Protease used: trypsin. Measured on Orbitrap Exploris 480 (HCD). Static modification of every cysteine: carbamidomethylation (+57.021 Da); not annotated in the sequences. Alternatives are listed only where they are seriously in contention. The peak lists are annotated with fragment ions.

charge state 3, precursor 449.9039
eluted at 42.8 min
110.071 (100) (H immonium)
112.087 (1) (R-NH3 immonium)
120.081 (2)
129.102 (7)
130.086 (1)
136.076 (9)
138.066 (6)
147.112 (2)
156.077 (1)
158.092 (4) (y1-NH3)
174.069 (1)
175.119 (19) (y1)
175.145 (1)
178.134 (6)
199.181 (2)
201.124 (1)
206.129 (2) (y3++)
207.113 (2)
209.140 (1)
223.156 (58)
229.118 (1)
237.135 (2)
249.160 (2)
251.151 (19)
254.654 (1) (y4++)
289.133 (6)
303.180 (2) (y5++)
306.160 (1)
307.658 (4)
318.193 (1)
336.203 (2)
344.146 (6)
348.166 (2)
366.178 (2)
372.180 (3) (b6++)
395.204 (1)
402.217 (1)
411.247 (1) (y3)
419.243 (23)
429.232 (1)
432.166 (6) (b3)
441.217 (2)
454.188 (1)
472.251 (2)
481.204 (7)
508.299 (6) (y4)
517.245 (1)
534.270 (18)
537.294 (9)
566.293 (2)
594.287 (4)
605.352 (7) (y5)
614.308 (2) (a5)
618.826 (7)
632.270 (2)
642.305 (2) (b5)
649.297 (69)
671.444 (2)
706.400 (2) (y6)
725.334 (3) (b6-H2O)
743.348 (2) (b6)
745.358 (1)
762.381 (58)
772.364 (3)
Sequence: DRCPITPPHVR (confidence 99%)
Precursor error: +1.6 ppm; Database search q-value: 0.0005; Precursor neutral mass: 1346.690 Da; Residues the ladder does not order: D1-C3, P4-I5, H9-V10